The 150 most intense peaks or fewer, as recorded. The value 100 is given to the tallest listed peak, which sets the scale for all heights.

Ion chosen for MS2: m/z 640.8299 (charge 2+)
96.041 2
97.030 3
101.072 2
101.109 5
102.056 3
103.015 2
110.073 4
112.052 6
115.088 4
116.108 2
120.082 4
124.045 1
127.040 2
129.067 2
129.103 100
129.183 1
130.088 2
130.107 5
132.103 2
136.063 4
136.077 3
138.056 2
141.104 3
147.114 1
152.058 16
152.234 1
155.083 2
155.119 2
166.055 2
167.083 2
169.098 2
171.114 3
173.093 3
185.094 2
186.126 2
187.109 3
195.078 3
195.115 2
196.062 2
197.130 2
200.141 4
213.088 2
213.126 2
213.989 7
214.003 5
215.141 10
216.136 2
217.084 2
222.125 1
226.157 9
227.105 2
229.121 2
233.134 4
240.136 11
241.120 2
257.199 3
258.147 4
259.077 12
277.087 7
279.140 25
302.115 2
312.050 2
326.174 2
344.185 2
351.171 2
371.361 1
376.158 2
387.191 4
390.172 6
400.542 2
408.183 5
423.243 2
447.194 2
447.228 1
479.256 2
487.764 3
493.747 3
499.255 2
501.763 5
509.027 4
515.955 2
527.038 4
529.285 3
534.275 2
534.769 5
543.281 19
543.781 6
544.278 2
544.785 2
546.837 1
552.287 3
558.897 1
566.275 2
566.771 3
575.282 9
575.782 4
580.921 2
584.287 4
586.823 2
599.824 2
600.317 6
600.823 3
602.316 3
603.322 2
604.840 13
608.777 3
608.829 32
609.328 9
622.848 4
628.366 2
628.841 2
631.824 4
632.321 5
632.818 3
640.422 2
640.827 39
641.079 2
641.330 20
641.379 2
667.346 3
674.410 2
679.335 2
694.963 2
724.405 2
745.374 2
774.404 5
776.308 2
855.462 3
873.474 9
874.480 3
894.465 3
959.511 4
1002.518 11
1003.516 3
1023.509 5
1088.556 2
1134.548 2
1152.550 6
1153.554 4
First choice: KEESKTAVEM(+15.99)L
Certainty: 0.99
Theoretical neutral mass: 1279.6330 Da | Explained intensity: 41% | Bond coverage: 8 of 10 | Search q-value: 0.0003 | From protein: Centromere protein F (CENPF, P49454) | Protein's organism: Homo sapiens | Neutral mass: 1279.645 Da
Fragment ions:
  132.103 y1
  279.140 y2
  408.183 y3
  679.335 y6
  894.465 y8
  1023.509 y9
  1152.550 y10
  258.147 b2
  387.191 b3
  602.316 b5
  774.404 b7
  873.474 b8
  1002.518 b9
  501.763 b9^2
  575.282 b10^2
  215.141 y2-CH4SO
  344.185 y3-CH4SO
  390.172 y3-H2O
  959.511 y9-CH4SO
  1088.556 y10-CH4SO
  1134.548 y10-H2O
  240.136 b2-H2O
  241.120 b2-NH3
  855.462 b8-H2O
  566.275 b10-H2O^2
  566.771 b10-NH3^2
  101.109 a1
  608.829 p-CH4SO^2
  631.824 p-H2O^2
  632.321 p-NH3^2
  640.827 p^2
  376.158 int. VEM(+15.99)
  447.194 int. AVEM(+15.99)
  102.056 immonium E
  575.782 b10^2 isotope
  603.322 b5 isotope
  609.328 p-CH4SO^2 isotope
  632.818 p-NH3^2 isotope
  641.330 p^2 isotope
  874.480 b8 isotope
  1003.516 b9 isotope
  1153.554 y10 isotope

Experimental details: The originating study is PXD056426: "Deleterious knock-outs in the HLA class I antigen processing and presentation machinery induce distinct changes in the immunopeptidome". Species of origin: Homo sapiens. Sample conditions: strain: HAP1; material: cultured cells; extract: HLA class I immunopeptides (W6/32 immunoprecipitation). The experiment did not involve protease digestion of the sample. Spectra were acquired by HCD fragmentation; the instrument was Q Exactive HF.